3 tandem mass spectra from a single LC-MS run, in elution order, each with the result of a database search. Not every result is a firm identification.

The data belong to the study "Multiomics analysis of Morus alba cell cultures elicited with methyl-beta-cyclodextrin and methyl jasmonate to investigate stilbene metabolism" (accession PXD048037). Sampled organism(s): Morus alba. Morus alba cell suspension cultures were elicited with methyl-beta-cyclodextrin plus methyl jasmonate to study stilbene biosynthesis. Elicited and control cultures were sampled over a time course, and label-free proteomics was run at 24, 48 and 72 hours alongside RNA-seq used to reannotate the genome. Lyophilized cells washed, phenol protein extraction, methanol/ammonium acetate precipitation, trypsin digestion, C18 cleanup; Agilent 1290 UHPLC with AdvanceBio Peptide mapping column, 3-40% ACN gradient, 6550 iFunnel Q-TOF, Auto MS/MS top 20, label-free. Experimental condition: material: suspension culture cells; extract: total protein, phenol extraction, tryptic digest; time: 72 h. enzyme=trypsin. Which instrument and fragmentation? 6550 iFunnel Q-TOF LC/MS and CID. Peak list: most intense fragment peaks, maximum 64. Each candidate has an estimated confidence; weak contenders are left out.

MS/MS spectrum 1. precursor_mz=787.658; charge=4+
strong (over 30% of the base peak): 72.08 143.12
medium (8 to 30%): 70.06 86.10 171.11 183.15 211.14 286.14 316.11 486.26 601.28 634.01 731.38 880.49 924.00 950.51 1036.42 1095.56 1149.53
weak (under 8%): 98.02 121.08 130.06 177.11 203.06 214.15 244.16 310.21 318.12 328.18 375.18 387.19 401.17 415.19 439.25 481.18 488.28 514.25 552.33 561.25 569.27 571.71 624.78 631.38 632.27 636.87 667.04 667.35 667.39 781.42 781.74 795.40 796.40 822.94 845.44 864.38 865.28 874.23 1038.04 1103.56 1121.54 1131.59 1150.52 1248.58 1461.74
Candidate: no confident match

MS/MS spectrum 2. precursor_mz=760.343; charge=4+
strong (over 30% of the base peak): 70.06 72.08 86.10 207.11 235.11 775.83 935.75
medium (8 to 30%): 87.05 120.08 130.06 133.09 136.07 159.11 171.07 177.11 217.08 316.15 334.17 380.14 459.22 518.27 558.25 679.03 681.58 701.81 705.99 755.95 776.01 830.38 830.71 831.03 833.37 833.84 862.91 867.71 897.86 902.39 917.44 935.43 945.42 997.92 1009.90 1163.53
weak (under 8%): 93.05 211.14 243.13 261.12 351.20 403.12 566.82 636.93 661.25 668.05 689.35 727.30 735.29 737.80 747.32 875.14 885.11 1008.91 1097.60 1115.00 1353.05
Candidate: none found

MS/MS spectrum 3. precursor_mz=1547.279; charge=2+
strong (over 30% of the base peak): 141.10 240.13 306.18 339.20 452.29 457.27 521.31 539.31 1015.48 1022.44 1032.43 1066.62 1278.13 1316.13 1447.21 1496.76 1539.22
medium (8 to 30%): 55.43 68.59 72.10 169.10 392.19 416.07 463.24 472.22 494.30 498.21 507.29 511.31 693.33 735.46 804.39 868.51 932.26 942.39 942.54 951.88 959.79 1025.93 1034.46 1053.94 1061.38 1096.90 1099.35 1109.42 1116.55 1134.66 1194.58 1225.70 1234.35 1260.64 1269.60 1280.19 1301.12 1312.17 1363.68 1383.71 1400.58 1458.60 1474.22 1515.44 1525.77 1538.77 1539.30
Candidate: TVPAAVPAIVFLSGGQSEEEATLNLNAMNK and a sodium ion in place of a proton (+21.982 Da), position not fixed by the fragments, toss-up, 40%; else none of these, toss-up, 60%
Peaks accounted for:
- y3, 392.19
- y4, 463.24
- y7, 804.39
- y24²⁺, 1278.13
- y28²⁺, 1447.21
- y29²⁺, 1496.76
- b6, 539.31
- b11, 1066.62
- y24-NH3²⁺, 1269.60
- b6-H2O, 521.31
- prec-NH3²⁺, 1538.77
- int PAA, 240.13
- int PAAVPA, 507.29